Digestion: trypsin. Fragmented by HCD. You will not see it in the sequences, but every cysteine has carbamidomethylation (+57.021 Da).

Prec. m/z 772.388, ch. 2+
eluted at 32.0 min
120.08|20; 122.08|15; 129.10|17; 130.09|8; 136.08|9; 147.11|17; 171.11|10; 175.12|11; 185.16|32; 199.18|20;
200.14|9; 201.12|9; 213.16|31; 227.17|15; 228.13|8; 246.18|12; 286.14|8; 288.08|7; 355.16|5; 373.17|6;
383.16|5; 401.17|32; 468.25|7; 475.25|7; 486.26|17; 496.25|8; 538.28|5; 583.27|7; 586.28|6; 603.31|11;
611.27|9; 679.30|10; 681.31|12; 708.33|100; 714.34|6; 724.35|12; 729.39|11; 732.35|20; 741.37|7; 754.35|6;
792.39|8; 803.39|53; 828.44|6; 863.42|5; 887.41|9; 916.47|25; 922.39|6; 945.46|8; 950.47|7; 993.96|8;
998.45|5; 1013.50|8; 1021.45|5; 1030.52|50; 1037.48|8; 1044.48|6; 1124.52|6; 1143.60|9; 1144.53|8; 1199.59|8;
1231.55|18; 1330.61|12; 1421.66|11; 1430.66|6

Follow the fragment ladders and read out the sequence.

Precursor neutral mass is 1542.761 Da (m/z 772.388, charge state 2+).

y series, C-terminal end first, starting from the mass of water plus a proton (19.018):
y1 147.11: +128.09 = K
y2 246.18: +99.07 = V
y4 475.25: +229.07 = perhaps D + N (order unknown)
y5 603.31: +128.06 = Q
y6 732.35: +129.04 = E
y7 803.39: +71.04 = A
y8 916.47: +113.08 = L/I
y9 1030.52: +114.05 = N
y10 1143.60: +113.08 = L/I
y(n) 1430.66: +287.06 = unidentified residues
The whole peptide (MH+) lies 113.11 above the last y ion, matching L/I

Here is the b series, read from the N-terminus and starting from a proton (1.007):
b2 171.11: +170.10 = perhaps A + V, or G + L/I (order unknown)
b3 286.14: +115.03 = D
b4 401.17: +115.03 = D
b(n) 741.37: +340.20 = unidentified residues

Joining the ladders at b 171.11 and y 1430.66: 56.99 = G

Combined: LGDDLNLAEQ[gap 229.07]VK. These steps give only the mass of each gap. L stands for leucine or isoleucine, which have the same mass.

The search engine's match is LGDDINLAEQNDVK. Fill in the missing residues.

229.07 = ND (calculated 229.070)
Peptide mass: 1542.753 Da (calculated).

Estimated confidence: 90%
What each peak is:
mz,ion
803.39,y7
1030.52,y9
401.17,b4
916.47,y8
732.35,y6
129.10,y1-18
147.11,y1
724.35,b7-17
246.18,y2
603.31,y5
171.11,b2
1143.60,y10
611.27,b6-17
286.14,b3
130.09,y1-17
496.25,b5-18
1013.50,y9-17
475.25,y4
288.08,GDD internal
741.37,b7
373.17,a4
586.28,y5-17
1430.66,y13
714.34,y6-18
383.16,b4-18